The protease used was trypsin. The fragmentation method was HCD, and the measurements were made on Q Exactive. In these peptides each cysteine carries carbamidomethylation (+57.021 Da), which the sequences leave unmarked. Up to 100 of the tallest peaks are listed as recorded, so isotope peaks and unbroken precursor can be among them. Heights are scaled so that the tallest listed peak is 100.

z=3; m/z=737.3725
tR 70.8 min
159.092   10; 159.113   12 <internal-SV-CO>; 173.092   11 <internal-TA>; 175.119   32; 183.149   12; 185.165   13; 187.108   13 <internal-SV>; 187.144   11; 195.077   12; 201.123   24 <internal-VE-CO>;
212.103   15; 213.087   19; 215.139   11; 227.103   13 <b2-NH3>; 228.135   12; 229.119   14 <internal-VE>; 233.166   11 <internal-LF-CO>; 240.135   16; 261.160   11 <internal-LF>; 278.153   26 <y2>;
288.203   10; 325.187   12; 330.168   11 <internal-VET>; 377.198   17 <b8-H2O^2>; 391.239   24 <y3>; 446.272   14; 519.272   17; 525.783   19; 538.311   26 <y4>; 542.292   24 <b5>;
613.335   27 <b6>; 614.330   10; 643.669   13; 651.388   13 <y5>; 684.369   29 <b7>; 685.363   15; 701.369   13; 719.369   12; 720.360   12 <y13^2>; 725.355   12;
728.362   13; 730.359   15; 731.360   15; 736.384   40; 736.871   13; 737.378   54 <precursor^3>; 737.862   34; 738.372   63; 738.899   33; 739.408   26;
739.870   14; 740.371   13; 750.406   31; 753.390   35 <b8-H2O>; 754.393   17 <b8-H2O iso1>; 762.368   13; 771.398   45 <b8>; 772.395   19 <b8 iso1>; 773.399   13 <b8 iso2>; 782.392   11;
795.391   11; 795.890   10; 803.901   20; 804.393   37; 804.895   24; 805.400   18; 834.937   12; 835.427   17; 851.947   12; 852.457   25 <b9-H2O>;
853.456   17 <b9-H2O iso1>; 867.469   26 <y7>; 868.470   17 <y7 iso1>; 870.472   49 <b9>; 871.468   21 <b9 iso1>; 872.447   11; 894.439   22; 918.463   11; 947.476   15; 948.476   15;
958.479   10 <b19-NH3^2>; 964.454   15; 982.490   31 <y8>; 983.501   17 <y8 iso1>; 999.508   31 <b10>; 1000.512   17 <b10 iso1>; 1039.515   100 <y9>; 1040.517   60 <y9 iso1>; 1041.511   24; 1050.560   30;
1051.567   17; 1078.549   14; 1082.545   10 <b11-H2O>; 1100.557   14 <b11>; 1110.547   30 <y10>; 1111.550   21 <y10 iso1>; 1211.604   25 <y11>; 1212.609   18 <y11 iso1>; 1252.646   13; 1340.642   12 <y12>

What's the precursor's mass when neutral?
In daltons, 2209.096, from (m/z − 1.00728) × 3.

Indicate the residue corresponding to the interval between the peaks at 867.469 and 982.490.
The spacing comes out at 115.021. That corresponds to aspartate (D), residue mass 115.027.

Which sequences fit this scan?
{"KN[Deamidated]GQLAASVETAGDSELFLMK": 0.95}

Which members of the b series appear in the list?
b5, b6, b7, b8, b9, b10 and b11.

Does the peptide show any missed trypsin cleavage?
Missed after K1; count 1.

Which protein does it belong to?
Fascin (FSCN1, Q16658, Homo sapiens), residues 359 to 379 (other genes whose proteins hold it: 1).

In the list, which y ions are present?
y2, y3, y4, y5, y7, y8, y9, y10, y11, y12 and y13.